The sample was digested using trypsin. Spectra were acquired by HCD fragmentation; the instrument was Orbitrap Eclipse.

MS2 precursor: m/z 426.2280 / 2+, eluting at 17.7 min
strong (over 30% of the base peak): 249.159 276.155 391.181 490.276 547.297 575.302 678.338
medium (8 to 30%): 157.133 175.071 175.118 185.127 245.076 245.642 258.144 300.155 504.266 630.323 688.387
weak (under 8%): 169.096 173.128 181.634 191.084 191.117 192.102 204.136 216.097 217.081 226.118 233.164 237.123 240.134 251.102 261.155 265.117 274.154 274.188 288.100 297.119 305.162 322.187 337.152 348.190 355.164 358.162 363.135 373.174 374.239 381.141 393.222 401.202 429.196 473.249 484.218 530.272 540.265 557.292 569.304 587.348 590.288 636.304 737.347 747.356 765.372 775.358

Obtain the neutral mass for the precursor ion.
That works out to 850.441 Da: (m/z − 1.00728) × 2.

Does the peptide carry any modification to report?
Negative.

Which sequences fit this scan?
YIAIDEK
How sure: 0.98

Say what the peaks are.
157.13 int(IA-CO) | 185.13 int(IA) | 217.08 int(DE-CO) | 245.08 int(DE) | 249.16 a2 | 258.14 y2-H2O | 276.16 y2 | 300.16 int(AID) | 348.19 b3 | 358.16 int(IDE) | 373.17 y3-H2O | 391.18 y3 | 429.20 int(AIDE) | 504.27 y4 | 557.29 y5-H2O | 575.30 y5 | 688.39 y6

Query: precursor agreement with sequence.
The error is -2.6 ppm relative to the theoretical m/z of 426.2291.

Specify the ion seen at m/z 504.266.
m/z 504.266, ion y4, the last 4 residues (IDEK), charge 1+.

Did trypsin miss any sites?
No site was missed.